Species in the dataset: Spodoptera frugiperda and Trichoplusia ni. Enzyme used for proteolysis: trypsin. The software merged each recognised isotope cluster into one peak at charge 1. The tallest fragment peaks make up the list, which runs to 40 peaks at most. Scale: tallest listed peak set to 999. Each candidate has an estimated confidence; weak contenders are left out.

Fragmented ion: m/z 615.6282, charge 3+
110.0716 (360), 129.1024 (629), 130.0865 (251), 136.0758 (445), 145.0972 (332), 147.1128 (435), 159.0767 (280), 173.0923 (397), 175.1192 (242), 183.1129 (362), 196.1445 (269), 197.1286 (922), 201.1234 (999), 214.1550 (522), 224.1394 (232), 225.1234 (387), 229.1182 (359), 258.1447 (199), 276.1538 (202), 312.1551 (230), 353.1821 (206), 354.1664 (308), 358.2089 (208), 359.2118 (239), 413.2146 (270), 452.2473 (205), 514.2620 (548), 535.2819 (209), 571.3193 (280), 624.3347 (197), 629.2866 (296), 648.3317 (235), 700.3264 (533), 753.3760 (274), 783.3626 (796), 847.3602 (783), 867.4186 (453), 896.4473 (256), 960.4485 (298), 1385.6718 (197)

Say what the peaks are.
147.1128  y1+ +K
276.1538  y2+ +E
413.2146  y3+ +H
514.2620  y4+ +T
629.2866  y5+ +D
700.3264  y6+ +A
847.3602  y7+ +M[+15.9949]
960.4485  y8+ +I
129.1024  y1-H2O+
130.0865  y1-NH3+
258.1447  y2-H2O+
783.3626  y7-CH4SO+
896.4473  y8-CH4SO+
224.1394  b2-H2O+
225.1234  b2-NH3+
353.1821  b3-H2O+
354.1664  b3-NH3+
452.2473  b4-H2O+
624.3347  b6-H2O+
753.3760  b7-H2O+
867.4186  b8-H2O+
214.1550  a2+
145.0972  int(TA-CO)
173.0923  int(TA)
183.1129  int(VT-H2O)
201.1234  int(VT)
229.1182  int(EV)
110.0716  imm. H

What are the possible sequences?
QLEVTAENIM[+15.9949]ADTHEK
Est. probability: 0.99